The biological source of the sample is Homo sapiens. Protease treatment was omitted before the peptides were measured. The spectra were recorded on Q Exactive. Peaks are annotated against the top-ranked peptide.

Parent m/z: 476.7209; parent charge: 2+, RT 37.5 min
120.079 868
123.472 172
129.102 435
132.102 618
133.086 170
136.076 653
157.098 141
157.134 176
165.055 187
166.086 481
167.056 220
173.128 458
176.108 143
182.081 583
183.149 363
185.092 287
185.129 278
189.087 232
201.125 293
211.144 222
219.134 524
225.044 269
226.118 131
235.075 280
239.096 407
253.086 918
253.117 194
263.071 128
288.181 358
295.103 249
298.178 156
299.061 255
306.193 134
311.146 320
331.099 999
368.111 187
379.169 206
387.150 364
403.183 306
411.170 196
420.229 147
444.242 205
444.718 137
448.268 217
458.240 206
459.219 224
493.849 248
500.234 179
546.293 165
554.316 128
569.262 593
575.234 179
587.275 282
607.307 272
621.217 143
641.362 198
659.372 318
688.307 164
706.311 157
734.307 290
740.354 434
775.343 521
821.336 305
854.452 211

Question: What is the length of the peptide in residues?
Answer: Peptide length = 9 residues.

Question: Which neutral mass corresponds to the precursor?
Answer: Using (m/z − 1.00728) × 2, the mass is 951.427 Da.

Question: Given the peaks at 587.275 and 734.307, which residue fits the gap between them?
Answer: Subtraction gives 147.032, which matches the residue mass of methionine (M) with oxidation (147.035).

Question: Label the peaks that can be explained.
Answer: y1 = 132.102, a2 = 183.149, y2-H2O = 201.125, b2 = 211.144, y2 = 219.134, b3 = 298.178, p-CH4SO^2+ = 444.718, b5 = 500.234, b6-H2O = 569.262, b6 = 587.275, a7 = 706.311, b7 = 734.307, y8-CH4SO = 775.343, b8 = 821.336

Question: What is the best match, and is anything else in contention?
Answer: LPSSDSM(+15.99)SL, probability 0.99

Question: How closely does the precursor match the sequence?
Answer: The error is +5.6 ppm, given a calculated m/z of 476.7182.